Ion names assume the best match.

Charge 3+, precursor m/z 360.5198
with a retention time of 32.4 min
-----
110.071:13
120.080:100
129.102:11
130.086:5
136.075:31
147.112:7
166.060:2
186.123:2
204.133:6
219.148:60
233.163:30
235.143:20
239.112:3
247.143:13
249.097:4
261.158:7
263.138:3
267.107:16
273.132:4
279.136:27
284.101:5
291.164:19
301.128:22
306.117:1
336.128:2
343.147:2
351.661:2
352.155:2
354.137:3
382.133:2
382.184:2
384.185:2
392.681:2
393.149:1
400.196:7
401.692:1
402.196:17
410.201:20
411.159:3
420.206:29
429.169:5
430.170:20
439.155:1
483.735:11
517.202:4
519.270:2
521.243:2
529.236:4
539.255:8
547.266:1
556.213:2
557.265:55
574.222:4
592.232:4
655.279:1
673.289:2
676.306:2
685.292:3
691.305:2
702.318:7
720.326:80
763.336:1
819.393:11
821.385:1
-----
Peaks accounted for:
- y1, 147.112
- y2, 204.133
- y3, 291.164
- y4, 420.206
- y5, 557.265
- y5(2+), 279.136
- y6, 720.326
- y7, 819.393
- y7(2+), 410.201
- y8(2+), 483.735
- b2, 261.158
- y1-H2O, 129.102
- y1-NH3, 130.086
- y2-H2O, 186.123
- y4-H2O, 402.196
- y5-H2O, 539.255
- y6-H2O, 702.318
- y6-H2O(2+), 351.661
- y6-NH3(2+), 352.155
- y7-NH3(2+), 401.692
- a2, 233.163
- internal FV-CO, 219.148
- internal VY-CO, 235.143
- internal HE-CO, 239.112
- internal FV, 247.143
- internal HE-H2O, 249.097
- internal VY, 263.138
- internal HE, 267.107
- internal YH-CO, 273.132
- internal YH, 301.128
- internal HES-H2O, 336.128
- internal HES, 354.137
- internal VYH, 400.196
- internal HESG, 411.159
- internal YHE, 430.170
- internal YHES, 517.202
- internal VYHE, 529.236
- internal FVYH, 547.266
- imm H, 110.071
- imm F, 120.080
- imm Y, 136.075
Sequences that fit:
#1 LFVYHESGK (very strong, 99%)
Modified residues: none | Calculated mass: 1078.5447 Da | Mass error: -6.6 ppm | Explained intensity: 93% | Bond coverage: 8 of 8 | Protein: Arf-GAP with dual PH domain-containing protein 2 (ADAP2, Q9NPF8) | Position in protein: 211-219 | Taxon: Homo sapiens | Stretches of unproven order: none

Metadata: Taxon: Homo sapiens. For these spectra the fragmentation method was HCD.